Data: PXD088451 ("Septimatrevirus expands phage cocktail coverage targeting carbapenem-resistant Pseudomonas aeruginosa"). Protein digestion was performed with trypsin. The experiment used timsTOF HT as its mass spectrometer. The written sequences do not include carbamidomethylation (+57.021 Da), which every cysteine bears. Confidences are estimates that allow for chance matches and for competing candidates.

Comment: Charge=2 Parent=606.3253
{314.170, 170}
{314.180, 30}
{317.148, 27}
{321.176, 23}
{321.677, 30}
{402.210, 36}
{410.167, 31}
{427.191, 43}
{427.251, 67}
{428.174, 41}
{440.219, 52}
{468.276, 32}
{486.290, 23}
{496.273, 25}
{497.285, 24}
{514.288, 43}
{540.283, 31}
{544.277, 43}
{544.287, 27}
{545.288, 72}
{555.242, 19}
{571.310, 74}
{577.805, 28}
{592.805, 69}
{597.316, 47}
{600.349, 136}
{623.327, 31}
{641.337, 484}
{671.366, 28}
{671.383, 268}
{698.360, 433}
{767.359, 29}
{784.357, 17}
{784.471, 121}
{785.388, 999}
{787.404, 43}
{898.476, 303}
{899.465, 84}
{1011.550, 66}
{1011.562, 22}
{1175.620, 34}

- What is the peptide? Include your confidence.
  AELLSGPPGSQR
Confidence: 0.99

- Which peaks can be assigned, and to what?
  544.287 y5; 641.337 y6; 321.176 y6 2+; 698.360 y7; 785.388 y8; 898.476 y9; 1011.562 y10; 314.170 b3; 427.251 b4; 514.288 b5; 571.310 b6; 623.327 y6-H2O; 496.273 b5-H2O; 486.290 a5; 597.316 p-H2O 2+

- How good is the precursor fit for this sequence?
  That is an error of +4.5 ppm, since the calculated m/z is 606.3226.

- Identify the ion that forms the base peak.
  The peak at m/z 785.388 is the ion y8, which here means the last 8 residues (SGPPGSQR), charge 1+.

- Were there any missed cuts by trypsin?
  Zero missed sites.

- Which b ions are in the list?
  b3, b4, b5 and b6.